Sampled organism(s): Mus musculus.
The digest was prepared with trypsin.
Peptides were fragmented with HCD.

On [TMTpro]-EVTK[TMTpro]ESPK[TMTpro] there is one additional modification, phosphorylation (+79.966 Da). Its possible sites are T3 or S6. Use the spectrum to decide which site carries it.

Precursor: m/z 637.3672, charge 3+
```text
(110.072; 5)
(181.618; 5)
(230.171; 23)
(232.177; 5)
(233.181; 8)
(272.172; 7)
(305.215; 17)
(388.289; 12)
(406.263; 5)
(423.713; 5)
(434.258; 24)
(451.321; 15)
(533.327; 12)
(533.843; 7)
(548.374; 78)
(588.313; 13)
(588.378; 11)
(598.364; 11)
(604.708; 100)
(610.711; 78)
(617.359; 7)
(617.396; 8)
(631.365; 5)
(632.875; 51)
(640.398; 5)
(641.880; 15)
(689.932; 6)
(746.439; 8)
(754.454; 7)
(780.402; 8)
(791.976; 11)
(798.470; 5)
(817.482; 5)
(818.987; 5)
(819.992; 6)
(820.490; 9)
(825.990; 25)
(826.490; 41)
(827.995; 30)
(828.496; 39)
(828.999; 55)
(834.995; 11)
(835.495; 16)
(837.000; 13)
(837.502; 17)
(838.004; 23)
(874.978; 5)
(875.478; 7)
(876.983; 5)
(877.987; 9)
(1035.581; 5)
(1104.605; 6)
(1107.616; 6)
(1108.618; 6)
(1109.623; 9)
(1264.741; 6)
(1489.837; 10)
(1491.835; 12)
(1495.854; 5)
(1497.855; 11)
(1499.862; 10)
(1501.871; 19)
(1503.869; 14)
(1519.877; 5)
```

The position is S6, as in [TMTpro]-EVTK[TMTpro]ES[Phospho]PK[TMTpro]. The modification must be on S6, not on T3, to fit b4++ at 533.843 and b5++ at 598.364.

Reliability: very strong
Explained peaks:
* 451.321 = y1+
* 548.374 = y2+
* 434.258 = b1+
* 533.327 = b2+
* 533.843 = b4++
* 598.364 = b5++
* 617.396 = y3-H3PO4+
* 746.439 = y4-H3PO4+
* 640.398 = y6-H3PO4++
* 689.932 = y7-H3PO4++
* 1264.741 = b6-H3PO4+
* 632.875 = b6-H3PO4++
* 406.263 = a1+
* 604.708 = p-H3PO4+++
* 631.365 = p-H2O+++
* 305.215 = whole tag